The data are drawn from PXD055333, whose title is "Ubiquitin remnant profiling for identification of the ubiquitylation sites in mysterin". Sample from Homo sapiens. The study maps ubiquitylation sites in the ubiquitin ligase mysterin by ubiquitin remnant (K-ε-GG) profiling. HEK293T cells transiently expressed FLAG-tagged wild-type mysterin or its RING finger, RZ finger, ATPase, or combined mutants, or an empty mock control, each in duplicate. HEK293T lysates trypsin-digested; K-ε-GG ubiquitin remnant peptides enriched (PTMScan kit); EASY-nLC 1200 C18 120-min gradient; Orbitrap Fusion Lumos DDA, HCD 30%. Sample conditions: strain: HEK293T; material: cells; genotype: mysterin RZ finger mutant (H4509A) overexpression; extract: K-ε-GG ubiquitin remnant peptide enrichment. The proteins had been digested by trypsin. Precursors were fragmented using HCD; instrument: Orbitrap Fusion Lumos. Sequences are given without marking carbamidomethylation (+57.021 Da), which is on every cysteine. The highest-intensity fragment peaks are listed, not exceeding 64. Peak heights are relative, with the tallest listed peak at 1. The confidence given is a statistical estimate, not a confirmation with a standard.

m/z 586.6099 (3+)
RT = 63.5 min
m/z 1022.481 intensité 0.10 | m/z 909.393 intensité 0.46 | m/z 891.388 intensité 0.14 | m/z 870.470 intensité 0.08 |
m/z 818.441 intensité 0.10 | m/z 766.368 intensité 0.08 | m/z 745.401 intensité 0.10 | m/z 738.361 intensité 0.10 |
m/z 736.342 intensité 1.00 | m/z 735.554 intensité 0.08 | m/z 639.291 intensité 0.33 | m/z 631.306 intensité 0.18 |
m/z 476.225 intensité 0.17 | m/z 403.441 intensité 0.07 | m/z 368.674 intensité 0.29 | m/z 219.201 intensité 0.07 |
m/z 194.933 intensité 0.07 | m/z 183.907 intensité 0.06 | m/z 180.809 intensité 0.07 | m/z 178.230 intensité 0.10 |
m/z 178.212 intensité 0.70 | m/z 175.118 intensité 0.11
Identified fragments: y1 +R (175.12), y3 +WD (476.23), y4 +Y (639.29), y5 +P (736.34), y5++ (368.67), b5 (631.31), b7 +YD (909.39), b8 +L (1022.48), b7-H2O (891.39)
Rank 1: K[GG]TEGTYDLPYWDR - 99%
Modified residues: a diglycine remnant of ubiquitin on K1; Monoisotopic mass: 1756.8057 Da; Mass error: +1.3 ppm; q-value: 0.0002; Source protein: Discoidin, CUB and LCCL domain-containing protein 2 (DCBLD2, Q96PD2); Position in protein: 560-572; Taxon: Homo sapiens; Neutral mass: 1756.808 Da; Order not fixed by the main ion series: K1-T5, Y6-D7, W11-D12